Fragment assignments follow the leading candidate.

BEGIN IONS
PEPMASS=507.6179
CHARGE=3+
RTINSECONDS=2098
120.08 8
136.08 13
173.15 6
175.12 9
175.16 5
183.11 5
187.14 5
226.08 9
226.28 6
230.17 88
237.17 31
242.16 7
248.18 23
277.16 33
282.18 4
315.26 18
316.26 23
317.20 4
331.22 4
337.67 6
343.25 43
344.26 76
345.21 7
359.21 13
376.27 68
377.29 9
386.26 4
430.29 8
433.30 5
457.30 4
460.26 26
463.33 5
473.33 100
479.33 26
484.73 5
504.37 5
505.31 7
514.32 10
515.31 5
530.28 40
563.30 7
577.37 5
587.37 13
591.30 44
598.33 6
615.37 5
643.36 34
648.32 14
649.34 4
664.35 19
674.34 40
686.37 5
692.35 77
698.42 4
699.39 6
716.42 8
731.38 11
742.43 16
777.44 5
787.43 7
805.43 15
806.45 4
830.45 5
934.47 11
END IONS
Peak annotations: 376.27 y1; 473.33 y2; 237.17 y2++; 587.37 y3; 716.42 y4; 359.21 b1; 460.26 b2; 591.30 b3; 692.35 b4; 805.43 b5; 934.47 b6; 674.34 b4-H2O; 331.22 a1; 563.30 a3; 664.35 a4; 230.17 tag ion
Leading candidate: (tmt)-ETMTIENPK(tmt) (prob. 99%)
PTMs: a TMT 6/10/11-plex tag on the N-terminus and a TMT 6/10/11-plex tag on K9
Theoretical neutral mass: 1519.8322 Da
Mass error: -0.2 ppm
Intensity explained: 49%
Bonds covered: 8 of 8
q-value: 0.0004
Source protein: CBP80/20-dependent translation initiation factor (CTIF, O43310)
Residues: 273-281
Species: Homo sapiens
Precursor neutral mass: 1519.832 Da
Residues the ladder does not order: none

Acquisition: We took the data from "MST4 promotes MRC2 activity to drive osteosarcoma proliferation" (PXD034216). The material is from Homo sapiens. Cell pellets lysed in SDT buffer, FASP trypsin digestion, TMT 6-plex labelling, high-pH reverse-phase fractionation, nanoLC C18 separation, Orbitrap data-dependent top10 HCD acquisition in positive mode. Experimental condition: strain: SaOS-2; material: osteosarcoma cells; tmt mix: MST4 overexpression and empty vector control, three replicates each. Proteins were digested with trypsin. Run on Orbitrap Fusion, fragmented with HCD.